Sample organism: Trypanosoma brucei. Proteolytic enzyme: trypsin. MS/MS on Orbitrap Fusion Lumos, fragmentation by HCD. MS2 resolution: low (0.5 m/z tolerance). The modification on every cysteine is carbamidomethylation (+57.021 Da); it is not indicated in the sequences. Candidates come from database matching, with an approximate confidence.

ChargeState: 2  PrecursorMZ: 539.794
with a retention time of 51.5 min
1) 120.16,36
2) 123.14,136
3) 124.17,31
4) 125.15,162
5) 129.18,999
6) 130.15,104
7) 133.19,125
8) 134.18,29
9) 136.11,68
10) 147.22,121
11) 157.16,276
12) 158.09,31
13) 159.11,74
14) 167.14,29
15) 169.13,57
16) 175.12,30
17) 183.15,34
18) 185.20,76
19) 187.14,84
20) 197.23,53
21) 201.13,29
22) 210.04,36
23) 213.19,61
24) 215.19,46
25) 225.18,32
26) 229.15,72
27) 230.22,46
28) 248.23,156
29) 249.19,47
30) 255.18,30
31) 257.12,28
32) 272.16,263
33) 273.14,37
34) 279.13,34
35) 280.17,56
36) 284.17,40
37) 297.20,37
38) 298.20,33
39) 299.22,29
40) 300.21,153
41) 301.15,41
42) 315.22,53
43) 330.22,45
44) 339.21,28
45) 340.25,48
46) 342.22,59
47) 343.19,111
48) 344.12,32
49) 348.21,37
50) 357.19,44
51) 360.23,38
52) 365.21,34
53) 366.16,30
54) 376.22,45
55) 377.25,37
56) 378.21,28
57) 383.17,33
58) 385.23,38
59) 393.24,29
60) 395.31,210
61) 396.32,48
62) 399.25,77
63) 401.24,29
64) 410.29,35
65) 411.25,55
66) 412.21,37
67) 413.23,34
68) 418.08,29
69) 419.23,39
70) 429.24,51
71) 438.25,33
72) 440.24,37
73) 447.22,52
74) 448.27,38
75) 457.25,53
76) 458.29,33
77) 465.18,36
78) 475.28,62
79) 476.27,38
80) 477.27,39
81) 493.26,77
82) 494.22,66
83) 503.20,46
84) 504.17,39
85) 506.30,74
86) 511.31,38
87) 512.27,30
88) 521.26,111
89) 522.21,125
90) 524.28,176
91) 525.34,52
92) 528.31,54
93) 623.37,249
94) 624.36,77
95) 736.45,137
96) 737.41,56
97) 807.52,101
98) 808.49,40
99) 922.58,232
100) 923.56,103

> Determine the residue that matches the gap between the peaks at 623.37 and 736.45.
Measured gap 113.08 versus residue mass 113.08: a match to leucine or isoleucine (L/I).

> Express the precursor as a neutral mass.
Take the m/z, subtract 1.00728, multiply what remains by 2, and you get 1077.573 Da.

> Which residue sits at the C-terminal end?
Lysine, K.

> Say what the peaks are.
{"147.22": "y(1)", "248.23": "y(2)", "395.31": "y(3)", "524.28": "y(4)", "623.37": "y(5)", "736.45": "y(6)", "807.52": "y(7)", "922.58": "y(8)", "157.16": "b(2)", "272.16": "b(3)", "343.19": "b(4)", "506.30": "y(4)-H2O", "438.25": "b(5)-H2O", "129.18": "a(2)", "315.22": "a(4)", "120.16": "imm(F)", "396.32": "y(3) isotope", "525.34": "y(4) isotope", "624.36": "y(5) isotope", "737.41": "y(6) isotope", "808.49": "y(7) isotope", "923.56": "y(8) isotope"}

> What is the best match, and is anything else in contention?
GVDALVEFTK
Estimated probability: 0.99

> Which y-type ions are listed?
y1, y2, y3, y4, y5, y6, y7 and y8.

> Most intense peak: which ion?
The identity of the m/z 129.18 peak is a(2): the first 2 residues (GV), charge 1+, minus CO.

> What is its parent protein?
Uncharacterized protein (Tb11.39.0010, Q386X1), residues 136 to 145 (not unique: other genes encoding it, 2).

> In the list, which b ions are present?
b2, b3 and b4.